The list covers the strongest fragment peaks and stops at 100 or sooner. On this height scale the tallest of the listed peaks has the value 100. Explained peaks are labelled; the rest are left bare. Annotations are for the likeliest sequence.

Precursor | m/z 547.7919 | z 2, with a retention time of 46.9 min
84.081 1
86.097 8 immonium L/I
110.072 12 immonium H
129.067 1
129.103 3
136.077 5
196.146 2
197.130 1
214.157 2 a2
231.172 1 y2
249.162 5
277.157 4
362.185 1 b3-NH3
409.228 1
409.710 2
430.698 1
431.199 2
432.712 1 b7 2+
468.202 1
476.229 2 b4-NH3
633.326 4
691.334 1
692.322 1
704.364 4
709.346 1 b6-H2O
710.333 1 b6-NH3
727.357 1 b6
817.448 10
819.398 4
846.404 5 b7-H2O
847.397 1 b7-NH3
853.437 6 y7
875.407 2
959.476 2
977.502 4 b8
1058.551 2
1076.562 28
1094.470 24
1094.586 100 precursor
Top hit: QIHNFSHLV
Certainty: confident, 99%
Not ruled out: none
PTMs: none | Chemical formula: C50H75N15O13 | Matched intensity: 58% | Bond coverage: 4 of 8 | Source protein: Large subunit GTPase 1 homolog (LSG1, Q9H089) | Species: Homo sapiens | Measured neutral mass: 1093.569 Da | Residues the ladder does not order: Q1-I2, H3-S6

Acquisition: The sample derives from Homo sapiens. Experimental condition: run type: fraction series; strain: SK-N-MC expressing HLA-A*02:01; material: cells; health: Ewing sarcoma; treatment: untreated; extract: HLA class I peptides (bb7.2 immunoprecipitation); fraction: 10. The spectra come from peptides that were not subjected to protease digestion. Instrument for these spectra: Orbitrap Fusion.